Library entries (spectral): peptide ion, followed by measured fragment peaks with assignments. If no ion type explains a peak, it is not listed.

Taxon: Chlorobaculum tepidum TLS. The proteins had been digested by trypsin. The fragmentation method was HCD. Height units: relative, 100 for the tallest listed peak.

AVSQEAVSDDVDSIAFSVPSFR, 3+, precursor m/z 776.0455
185.128 [8] [IA internal]
187.107 [7] [VS internal]
197.128 [9] [VP internal]
201.123 [15] [SI internal]
215.102 [10] [DV internal]
216.097 [11] [SQ internal]
235.108 [8] [FS internal]
258.108 [6] [QE internal]
305.162 [7] [y2-17]
318.093 [18] [SDD internal]
327.130 [7] [SQE-18 internal]
345.141 [15] [SQE internal]
368.196 [6] [b4-18]
371.194 [9] [SVPS internal]
416.177 [11] [SQEA internal]
489.245 [34] [y4-17]
497.240 [8] [b5-18]
506.272 [100] [y4]
515.247 [17] [b5]
568.273 [11] [b6-18]
586.284 [30] [b6]
605.341 [27] [y5]
685.353 [21] [b7]
692.372 [65] [y6]
839.440 [92] [y7]
910.477 [95] [y8]
1002.432 [20] [b10]
1110.586 [9] [y10]
1225.614 [8] [y11]
1226.624 [12] [y11 13C]
1285.552 [17] [b13-18]
1303.567 [9] [b13]
Probability correct: 0.99

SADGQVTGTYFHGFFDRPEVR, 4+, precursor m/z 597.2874
183.113 [15] [VT-18 internal]
186.087 [25] [GQ internal]
187.071 [8] [AD internal]
201.123 [16] [VT internal]
244.091 [6] [ADG internal]
256.093 [7] [b3-18]
260.124 [7] [TGT internal]
274.103 [16] [b3]
274.187 [34] [y2]
301.114 [38] [DGQ internal]
328.695 [14] [y5^2]
420.547 [6] [y10^3]
420.882 [8] [y10^3 13C]
500.282 [15] [y4]
557.611 [7] [y13^3]
557.942 [9] [y13^3 13C]
561.788 [30] [y9^2]
576.615 [16] [y14^3]
610.298 [31] [y15^3]
630.318 [40] [y10^2]
656.384 [26] [y5]
703.852 [59] [y11^2]
785.384 [43] [y12^2]
835.908 [12] [y13^2]
855.416 [8] [y14-18^2]
864.417 [95] [y14^2]
905.933 [8] [y15-18^2]
906.435 [15] [y15-17^2]
914.941 [100] [y15^2]
955.968 [9] [y16-17^2]
964.477 [39] [y16^2]
1105.541 [9] [y9-17]
1122.577 [7] [y9]
Probability correct: 0.99

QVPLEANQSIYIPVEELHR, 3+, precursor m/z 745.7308
183.112 [21] [SI-18 internal]
183.149 [10] [PL-28 internal]
186.087 [15] [AN internal]
197.128 [6] [VP internal]
200.139 [42] [a2]
201.123 [4] [SI internal]
210.124 [4] [b2-18]
211.144 [6] [PL internal]
228.134 [11] [b2]
229.118 [4] [VE internal]
243.134 [3] [LE internal]
308.161 [3] [b3-17]
312.177 [2] [y2]
326.172 [4] [PVE internal]
340.186 [10] [PLE internal]
411.224 [6] [PLEA internal]
425.261 [6] [y3]
440.238 [14] [y7^2]
525.268 [6] [PLEAN internal]
549.305 [3] [b5-18]
554.304 [9] [y4]
653.328 [5] [PLEANQ internal]
683.347 [13] [y5]
782.413 [8] [y6]
862.443 [6] [b8-18]
879.468 [100] [y7]
949.475 [6] [b9-18]
992.550 [18] [y8]
1062.561 [4] [b10-18]
1155.615 [28] [y9]
1268.698 [7] [y10]
1355.732 [10] [y11]
Probability correct: 0.99

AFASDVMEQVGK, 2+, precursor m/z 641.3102
186.124 [3] [y2-18]
187.107 [3] [y2-17]
191.118 [100] [a2]
204.135 [17] [y2]
219.113 [62] [b2]
231.115 [3] [VM internal]
256.093 [6] [ASD-18 internal]
258.108 [4] [EQ internal]
261.090 [5] [ME internal]
274.103 [5] [ASD internal]
290.150 [11] [b3]
302.136 [4] [SDV internal]
303.203 [13] [y3]
357.178 [9] [EQV internal]
373.172 [6] [ASDV internal]
389.150 [10] [MEQ internal]
413.251 [3] [y4-18]
414.236 [8] [y4-17]
431.263 [10] [y4]
488.218 [5] [VMEQ internal]
492.211 [4] [b5]
542.300 [3] [y5-18]
560.306 [16] [y5]
691.347 [29] [y6]
790.416 [15] [y7]
905.444 [19] [y8]
992.477 [41] [y9]
1045.499 [5] [y10-18]
1063.513 [46] [y10]
1210.589 [3] [y11]
Probability correct: 0.99

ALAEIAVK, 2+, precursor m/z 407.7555
185.128 [63] [b2]
201.087 [49] [AE internal]
215.139 [13] [EI-28 internal]
228.171 [9] [a3]
243.133 [10] [EI internal]
246.181 [42] [y2]
256.165 [7] [b3]
296.160 [10] [LAE-18 internal]
314.171 [76] [LAE internal]
317.218 [33] [y3]
357.213 [11] [a4]
385.208 [74] [b4]
430.303 [32] [y4]
559.344 [26] [y5]
630.382 [100] [y6]
Probability correct: 0.99